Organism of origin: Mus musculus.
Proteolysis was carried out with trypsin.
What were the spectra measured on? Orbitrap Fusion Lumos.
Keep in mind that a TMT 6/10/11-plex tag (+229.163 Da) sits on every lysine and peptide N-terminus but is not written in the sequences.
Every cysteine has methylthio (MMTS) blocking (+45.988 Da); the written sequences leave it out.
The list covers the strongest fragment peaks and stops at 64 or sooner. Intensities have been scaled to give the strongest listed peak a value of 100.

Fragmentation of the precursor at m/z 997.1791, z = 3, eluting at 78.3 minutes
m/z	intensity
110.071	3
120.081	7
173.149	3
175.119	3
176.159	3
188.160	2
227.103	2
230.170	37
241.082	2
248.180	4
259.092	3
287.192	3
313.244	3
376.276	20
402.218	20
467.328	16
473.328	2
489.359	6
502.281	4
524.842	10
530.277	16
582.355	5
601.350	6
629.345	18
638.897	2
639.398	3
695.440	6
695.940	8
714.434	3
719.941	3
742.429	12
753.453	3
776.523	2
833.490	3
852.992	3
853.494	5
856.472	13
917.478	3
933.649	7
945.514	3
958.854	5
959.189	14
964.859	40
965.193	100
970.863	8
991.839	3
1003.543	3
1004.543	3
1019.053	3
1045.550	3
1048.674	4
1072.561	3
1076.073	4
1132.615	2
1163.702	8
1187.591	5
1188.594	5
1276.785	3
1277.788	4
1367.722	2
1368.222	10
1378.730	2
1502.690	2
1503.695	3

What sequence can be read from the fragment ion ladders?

For precursor m/z 997.1791 and charge 3+: neutral mass 2988.515 Da.

Take water plus a proton (19.018) as the start and read the y series from the C-terminus:
y1 376.276: +357.258 = K(+229.16)
y2 489.359: +113.083 = L/I
y4 933.649: +444.290 = possibly K(+229.16) + S (order not shown)
y5 1048.674: +115.025 = D
y6 1163.702: +115.028 = D
y7 1276.785: +113.083 = L/I
Remaining mass between the last y ion and MH+: 1712.74 = a gap, left open

b fragments, read from the N-terminus, starting with one proton (1.007):
b1 287.192: +286.185 = G with the terminal +229.16
b2 402.218: +115.026 = D
b3 530.277: +128.059 = Q
b4 629.345: +99.068 = V
b5 742.429: +113.084 = L/I
b6 856.472: +114.043 = N
b7 1003.543: +147.071 = F

From b 1003.543, y 1276.785 and the neutral mass: 710.20 = a gap, left open

These singly charged ions give only part of the sequence: GDQVLNF(710.20 Da)LDD(444.290 Da)LK. I and L are not distinguished.

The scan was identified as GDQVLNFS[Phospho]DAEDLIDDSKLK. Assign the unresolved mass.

S[Phospho]DAEDL weighs 710.216, for the gap of 710.20.
SK[TMT6plex] weighs 444.290, for the gap of 444.290.
Calculated mass 2988.530 Da; observed 2988.515 Da.

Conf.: very high
Annotation: 120.081 imm(F); 230.170 tag ion; 287.192 b1; 376.276 y1; 402.218 b2; 467.328 y4++; 489.359 y2; 502.281 a3; 524.842 y5++; 530.277 b3; 582.355 y6++; 601.350 a4; 629.345 b4; 638.897 y7++; 639.398 y7++ iso1; 695.440 y8++; 695.940 y8++ iso1; 714.434 a5; 742.429 b5; 852.992 y11++; 853.494 y11++ iso1; 856.472 b6; 933.649 y4; 1003.543 b7; 1004.543 b7 iso1; 1048.674 y5; 1072.561 b8-H3PO4; 1163.702 y6; 1187.591 b9-H3PO4; 1188.594 b9-H3PO4 iso1; 1276.785 y7; 1277.788 y7 iso1; 1502.690 b12-H3PO4; 1503.695 b12-H3PO4 iso1